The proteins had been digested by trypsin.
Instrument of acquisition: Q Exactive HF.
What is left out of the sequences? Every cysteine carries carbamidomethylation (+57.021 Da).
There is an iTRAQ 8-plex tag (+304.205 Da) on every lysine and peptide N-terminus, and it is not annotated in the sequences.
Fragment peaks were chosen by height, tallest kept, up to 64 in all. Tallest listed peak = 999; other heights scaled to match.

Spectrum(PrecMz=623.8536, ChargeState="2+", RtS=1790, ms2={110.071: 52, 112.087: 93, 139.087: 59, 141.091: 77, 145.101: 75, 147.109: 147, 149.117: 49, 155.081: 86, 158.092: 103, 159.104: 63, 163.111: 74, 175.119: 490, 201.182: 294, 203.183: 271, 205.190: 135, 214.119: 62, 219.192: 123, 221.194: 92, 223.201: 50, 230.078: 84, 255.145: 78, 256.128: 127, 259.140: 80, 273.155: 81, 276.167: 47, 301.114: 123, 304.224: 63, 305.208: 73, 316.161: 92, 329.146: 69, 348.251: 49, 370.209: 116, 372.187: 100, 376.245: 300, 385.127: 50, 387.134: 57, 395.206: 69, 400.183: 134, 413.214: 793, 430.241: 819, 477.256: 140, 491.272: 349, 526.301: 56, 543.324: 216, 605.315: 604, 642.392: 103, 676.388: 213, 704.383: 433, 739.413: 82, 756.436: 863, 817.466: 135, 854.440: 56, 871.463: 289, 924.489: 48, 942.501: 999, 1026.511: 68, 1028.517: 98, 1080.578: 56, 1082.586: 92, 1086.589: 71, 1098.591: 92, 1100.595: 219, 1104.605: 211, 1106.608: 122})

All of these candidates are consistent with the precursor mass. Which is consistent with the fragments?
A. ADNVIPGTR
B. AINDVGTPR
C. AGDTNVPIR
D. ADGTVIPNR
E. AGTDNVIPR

Option A: ADNVIPGTR.

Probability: 99%
Peaks accounted for: 112.09 R-NH3 immonium, 155.08 int(PG), 158.09 y1-NH3, 175.12 y1, 214.12 int(NV), 230.08 int(DN), 256.13 int(PGT), 259.14 y2-NH3, 276.17 y2, 316.16 y3-NH3, 329.15 int(DNV), 348.25 a1, 370.21 y7-NH3++, 376.25 b1, 413.21 y4-NH3, 430.24 y4, 491.27 b2, 526.30 y5-NH3, 543.32 y5, 605.32 b3, 642.39 y6, 676.39 a4, 704.38 b4, 739.41 y7-NH3, 756.44 y7, 817.47 b5, 854.44 y8-NH3, 871.46 y8